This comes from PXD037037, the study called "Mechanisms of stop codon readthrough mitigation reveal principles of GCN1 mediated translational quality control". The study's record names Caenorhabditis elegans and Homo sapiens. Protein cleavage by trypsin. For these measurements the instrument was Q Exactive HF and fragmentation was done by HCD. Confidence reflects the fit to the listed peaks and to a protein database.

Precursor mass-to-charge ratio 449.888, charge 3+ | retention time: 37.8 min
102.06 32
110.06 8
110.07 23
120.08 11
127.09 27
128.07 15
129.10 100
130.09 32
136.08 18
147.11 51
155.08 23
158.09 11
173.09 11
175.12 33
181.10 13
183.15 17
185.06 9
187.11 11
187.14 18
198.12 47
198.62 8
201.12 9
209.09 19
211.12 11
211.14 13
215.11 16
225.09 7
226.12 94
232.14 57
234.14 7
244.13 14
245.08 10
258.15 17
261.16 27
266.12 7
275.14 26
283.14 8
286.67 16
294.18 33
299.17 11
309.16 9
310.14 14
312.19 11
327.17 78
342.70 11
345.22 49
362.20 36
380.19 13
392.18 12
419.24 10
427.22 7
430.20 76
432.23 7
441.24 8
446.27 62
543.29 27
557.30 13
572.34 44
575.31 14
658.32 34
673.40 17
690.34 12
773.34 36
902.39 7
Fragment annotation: y1 +R at 175.12, y2 +G at 232.14, y3 +I at 345.22, y4 +T at 446.27, y5 +E at 575.31, y6 +D at 690.34, b3++ +ARS at 158.09, b4 +D at 430.20, b5 +L at 543.29, b6 +D at 658.32, b7 +D at 773.34, b8 +E at 902.39, y2-NH3 at 215.11, y5-H2O at 557.30, b2-NH3 at 211.12, Imm-E at 102.06
What it could be:
1) ARSDLDDETIGR (confidence 0.99)
Mods: none | Calculated mass: 1346.6426 Da | Bonds covered: 9 of 11 | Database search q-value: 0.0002 | Species: Caenorhabditis elegans | Observed mass: 1346.642 Da